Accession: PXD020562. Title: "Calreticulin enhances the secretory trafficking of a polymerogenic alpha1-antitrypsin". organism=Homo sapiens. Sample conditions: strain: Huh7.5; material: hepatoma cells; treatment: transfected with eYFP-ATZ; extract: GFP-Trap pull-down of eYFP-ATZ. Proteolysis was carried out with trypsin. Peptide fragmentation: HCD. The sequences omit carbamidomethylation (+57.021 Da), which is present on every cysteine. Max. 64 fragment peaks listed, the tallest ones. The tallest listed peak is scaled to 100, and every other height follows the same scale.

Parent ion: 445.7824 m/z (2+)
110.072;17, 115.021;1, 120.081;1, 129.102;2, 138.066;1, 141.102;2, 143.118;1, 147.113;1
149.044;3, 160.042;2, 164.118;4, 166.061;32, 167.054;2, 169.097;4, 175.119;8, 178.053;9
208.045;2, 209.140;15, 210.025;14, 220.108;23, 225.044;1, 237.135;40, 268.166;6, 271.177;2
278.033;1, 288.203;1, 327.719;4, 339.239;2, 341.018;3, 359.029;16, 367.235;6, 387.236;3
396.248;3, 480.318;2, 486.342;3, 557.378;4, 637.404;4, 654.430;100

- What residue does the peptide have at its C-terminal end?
  That is arginine (R).

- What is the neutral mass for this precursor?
  889.550 Da, which is the difference m/z − 1.00728 multiplied by 2.

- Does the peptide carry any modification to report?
  The answer is no.

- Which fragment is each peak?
  110.07	H immonium
141.10	int PA-CO
169.10	int PA
175.12	y1
209.14	a2
237.14	b2
268.17	int PAV
271.18	y2-NH3
288.20	y2
327.72	y6++
367.24	int PAVV
396.25	y7++
480.32	int PAVVI
486.34	y4
557.38	y5
637.40	y6-NH3
654.43	y6

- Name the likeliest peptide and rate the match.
  1. VHPAVVIR (99%)